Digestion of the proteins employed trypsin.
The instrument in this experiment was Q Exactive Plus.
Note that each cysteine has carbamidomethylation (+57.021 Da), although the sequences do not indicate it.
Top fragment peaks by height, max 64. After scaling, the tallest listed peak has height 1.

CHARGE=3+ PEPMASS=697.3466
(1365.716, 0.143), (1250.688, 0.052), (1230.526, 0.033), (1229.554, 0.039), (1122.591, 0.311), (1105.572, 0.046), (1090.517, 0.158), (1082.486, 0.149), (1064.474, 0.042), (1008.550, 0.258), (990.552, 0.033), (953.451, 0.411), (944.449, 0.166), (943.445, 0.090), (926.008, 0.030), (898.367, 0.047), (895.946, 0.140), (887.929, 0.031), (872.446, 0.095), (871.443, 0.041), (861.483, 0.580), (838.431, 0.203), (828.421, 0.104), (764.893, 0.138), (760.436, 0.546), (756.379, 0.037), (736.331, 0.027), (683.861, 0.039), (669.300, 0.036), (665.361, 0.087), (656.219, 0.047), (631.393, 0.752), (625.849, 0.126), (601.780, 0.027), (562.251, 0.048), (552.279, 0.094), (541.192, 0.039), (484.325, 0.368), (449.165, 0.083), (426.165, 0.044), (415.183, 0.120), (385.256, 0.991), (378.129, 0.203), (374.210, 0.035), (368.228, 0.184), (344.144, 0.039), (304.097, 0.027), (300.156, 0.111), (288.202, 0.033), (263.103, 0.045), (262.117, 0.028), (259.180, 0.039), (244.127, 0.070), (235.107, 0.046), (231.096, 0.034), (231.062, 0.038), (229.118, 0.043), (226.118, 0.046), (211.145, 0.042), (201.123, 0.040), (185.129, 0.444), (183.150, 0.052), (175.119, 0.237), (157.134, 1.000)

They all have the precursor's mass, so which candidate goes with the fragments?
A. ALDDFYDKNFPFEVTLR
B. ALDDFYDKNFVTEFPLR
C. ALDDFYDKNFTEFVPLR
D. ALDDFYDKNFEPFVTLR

Choose C, ALDDFYDKNFTEFVPLR. Count the b and y ions that match: 18 for A, 19 for B, 22 for C and 18 for D.

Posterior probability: 99%
Fragment annotation:
- 175.119: y1
- 288.202: y2
- 385.256: y3
- 484.325: y4
- 631.393: y5
- 760.436: y6
- 861.483: y7
- 1008.550: y8
- 1122.591: y9
- 1250.688: y10
- 625.849: y10++
- 1365.716: y11
- 764.893: y12++
- 838.431: y13++
- 895.946: y14++
- 953.451: y15++
- 185.129: b2
- 300.156: b3
- 415.183: b4
- 562.251: b5
- 1082.486: b9
- 1229.554: b10
- 368.228: y3-NH3
- 1105.572: y9-NH3
- 756.379: y12-NH3++
- 944.449: y15-H2O++
- 1064.474: b9-H2O
- 157.134: a2
- 183.150: internal-PL-CO
- 201.123: internal-LD-CO
- 211.145: internal-PL
- 229.118: internal-LD
- 231.062: internal-DD
- 231.096: internal-TE
- 235.107: internal-DF-CO
- 244.127: internal-DK
- 262.117: internal-NF
- 263.103: internal-DF
- 344.144: internal-LDD
- 378.129: internal-DDF
- 426.165: internal-DFY
- 541.192: internal-DDFY